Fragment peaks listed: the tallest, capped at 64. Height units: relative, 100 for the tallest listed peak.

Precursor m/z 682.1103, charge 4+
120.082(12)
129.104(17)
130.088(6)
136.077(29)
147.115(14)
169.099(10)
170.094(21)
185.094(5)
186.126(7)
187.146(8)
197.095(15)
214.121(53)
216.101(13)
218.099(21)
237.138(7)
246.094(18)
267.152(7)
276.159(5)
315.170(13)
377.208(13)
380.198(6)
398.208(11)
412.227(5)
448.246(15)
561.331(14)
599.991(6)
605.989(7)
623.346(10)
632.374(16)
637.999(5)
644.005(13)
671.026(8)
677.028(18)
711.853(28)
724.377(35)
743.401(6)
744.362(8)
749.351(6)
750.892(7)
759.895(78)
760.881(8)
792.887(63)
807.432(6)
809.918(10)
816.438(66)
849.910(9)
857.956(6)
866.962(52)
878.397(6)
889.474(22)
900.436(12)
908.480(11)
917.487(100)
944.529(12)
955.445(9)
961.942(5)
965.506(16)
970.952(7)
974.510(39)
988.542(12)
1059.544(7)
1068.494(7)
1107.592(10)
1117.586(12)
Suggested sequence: VHM[Oxidation]TYIGHPVVGDPVYGSAQNLAGVK (0.60)
Peak annotations:
120.082(12) (none)
129.104(17) (y1-H2O)
130.088(6) (y1-NH3)
136.077(29) (immonium Y)
147.115(14) (y1)
169.099(10) (none)
170.094(21) (none)
185.094(5) (none)
186.126(7) (none)
187.146(8) (none)
197.095(15) (none)
214.121(53) (none)
216.101(13) (none)
218.099(21) (none)
237.138(7) (b2)
246.094(18) (none)
267.152(7) (none)
276.159(5) (none)
315.170(13) (none)
377.208(13) (none)
380.198(6) (none)
398.208(11) (none)
412.227(5) (none)
448.246(15) (none)
561.331(14) (none)
599.991(6) (none)
605.989(7) (none)
623.346(10) (none)
632.374(16) (none)
637.999(5) (none)
644.005(13) (none)
671.026(8) (none)
677.028(18) (none)
711.853(28) (b13²⁺)
724.377(35) (none)
743.401(6) (none)
744.362(8) (none)
749.351(6) (none)
750.892(7) (none)
759.895(78) (none)
760.881(8) (none)
792.887(63) (none)
807.432(6) (none)
809.918(10) (b15²⁺)
816.438(66) (none)
849.910(9) (none)
857.956(6) (none)
866.962(52) (none)
878.397(6) (none)
889.474(22) (none)
900.436(12) (none)
908.480(11) (none)
917.487(100) (none)
944.529(12) (y10)
955.445(9) (none)
961.942(5) (none)
965.506(16) (none)
970.952(7) (none)
974.510(39) (y20-NH3²⁺)
988.542(12) (none)
1059.544(7) (none)
1068.494(7) (none)
1107.592(10) (y11)
1117.586(12) (none)

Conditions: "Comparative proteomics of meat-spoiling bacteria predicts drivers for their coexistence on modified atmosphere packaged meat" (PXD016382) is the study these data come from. Five meat-spoiling bacteria (Brochothrix thermosphacta and four lactic acid bacteria of the genera Carnobacterium and Leuconostoc) were grown in a meat simulation medium under constant aeration with air, 100% N2, 30% CO2/70% O2 or 30% CO2/70% N2. The study asks how oxygen and carbon dioxide reshape each species' proteome, using label-free quantitative proteomics of exponential-phase cells from triplicate cultures. Sample details: material: bacterial cells; medium: meat simulation medium; time: exponential growth phase. Digestion of the proteins employed trypsin. Mass spectrometer: Q Exactive HF-X. Fragmentation method: HCD.